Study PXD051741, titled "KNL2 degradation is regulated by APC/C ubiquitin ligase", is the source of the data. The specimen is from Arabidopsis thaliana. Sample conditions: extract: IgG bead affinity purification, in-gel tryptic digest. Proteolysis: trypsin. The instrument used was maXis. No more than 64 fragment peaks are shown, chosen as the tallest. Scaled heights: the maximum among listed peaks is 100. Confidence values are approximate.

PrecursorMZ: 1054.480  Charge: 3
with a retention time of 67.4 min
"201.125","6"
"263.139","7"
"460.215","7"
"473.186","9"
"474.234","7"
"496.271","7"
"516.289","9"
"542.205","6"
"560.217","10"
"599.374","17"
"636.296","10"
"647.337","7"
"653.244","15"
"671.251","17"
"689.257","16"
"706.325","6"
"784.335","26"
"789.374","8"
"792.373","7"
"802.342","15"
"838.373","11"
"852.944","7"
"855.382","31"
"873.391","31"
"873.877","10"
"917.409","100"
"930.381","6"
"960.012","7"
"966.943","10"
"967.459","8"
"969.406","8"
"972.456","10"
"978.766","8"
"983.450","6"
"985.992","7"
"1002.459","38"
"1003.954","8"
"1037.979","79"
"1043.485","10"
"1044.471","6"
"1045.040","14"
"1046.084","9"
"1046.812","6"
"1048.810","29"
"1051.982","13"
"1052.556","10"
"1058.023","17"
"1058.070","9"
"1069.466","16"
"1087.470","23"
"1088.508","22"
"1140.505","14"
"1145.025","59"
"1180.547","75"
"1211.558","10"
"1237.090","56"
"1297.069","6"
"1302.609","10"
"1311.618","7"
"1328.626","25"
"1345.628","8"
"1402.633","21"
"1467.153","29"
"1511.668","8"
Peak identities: 636.296 (y_6); 967.459 (y_9 +SMI); 838.373 (y_16²⁺); 873.877 (y_17²⁺ +A); 917.409 (y_18²⁺ +S); 966.943 (y_19²⁺ +V); 1002.459 (y_20²⁺ +A); 1037.979 (y_21²⁺ +A); 1145.025 (y_23²⁺ +DV); 1180.547 (y_24²⁺ +A); 1237.090 (y_25²⁺ +L); 1402.633 (y_28²⁺ +DSE); 1467.153 (y_29²⁺ +E); 473.186 (b_4); 560.217 (b_5 +S); 689.257 (b_6 +E); 802.342 (b_7 +L); 873.391 (b_8 +A); 1087.470 (b_10 +DV); 1328.626 (b_13 +AAV); 1069.466 (b_21²⁺); 542.205 (b_5-H2O); 671.251 (b_6-H2O); 784.335 (b_7-H2O); 855.382 (b_8-H2O); 1140.505 (b_11-H2O); 1211.558 (b_12-H2O); 201.125 (a_2); 1048.810 (prec-NH3³⁺)
Peptide call: EVEDSELADVAAVSAGNN(deam)HEVGSMIAEAMSK 0.45; or EVEDSELADVAAVSAGN(deam)NHEVGSMIAEAMSK 0.45